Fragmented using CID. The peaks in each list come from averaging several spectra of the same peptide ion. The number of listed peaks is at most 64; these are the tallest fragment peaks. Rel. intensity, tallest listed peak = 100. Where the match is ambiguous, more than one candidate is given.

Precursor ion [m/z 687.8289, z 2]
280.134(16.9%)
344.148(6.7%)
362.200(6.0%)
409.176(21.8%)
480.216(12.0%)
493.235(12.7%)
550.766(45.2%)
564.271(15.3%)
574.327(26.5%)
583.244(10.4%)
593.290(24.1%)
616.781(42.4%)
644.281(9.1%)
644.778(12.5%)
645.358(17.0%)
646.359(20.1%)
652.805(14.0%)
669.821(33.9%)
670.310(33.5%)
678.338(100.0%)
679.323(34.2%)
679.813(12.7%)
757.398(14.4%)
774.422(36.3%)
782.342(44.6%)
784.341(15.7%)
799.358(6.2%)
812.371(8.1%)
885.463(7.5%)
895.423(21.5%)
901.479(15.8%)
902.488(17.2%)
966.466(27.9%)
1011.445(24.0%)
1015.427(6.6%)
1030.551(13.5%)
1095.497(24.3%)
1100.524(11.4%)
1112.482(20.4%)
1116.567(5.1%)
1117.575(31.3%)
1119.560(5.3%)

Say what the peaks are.
362.200 y3 +SQK, 493.235 y4 +M, 564.271 y5 +A, 782.342 y7 +MS, 895.423 y8 +L, 966.466 y9 +A, 1095.497 y10 +E, 616.781 y11(2+) +H, 280.134 b3 +AAH, 409.176 b4 +E, 480.216 b5 +A, 593.290 b6 +L, 679.323 prec-17(2+), 679.813 prec-17(2+)+i

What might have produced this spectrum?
{"AAHEALMSAMSQK": "confident"}

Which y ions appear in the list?
y3, y4, y5, y7, y8, y9, y10 and y11.

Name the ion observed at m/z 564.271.
m/z 564.271 is due to y5, that is, the last 5 residues (AMSQK), charge 1+.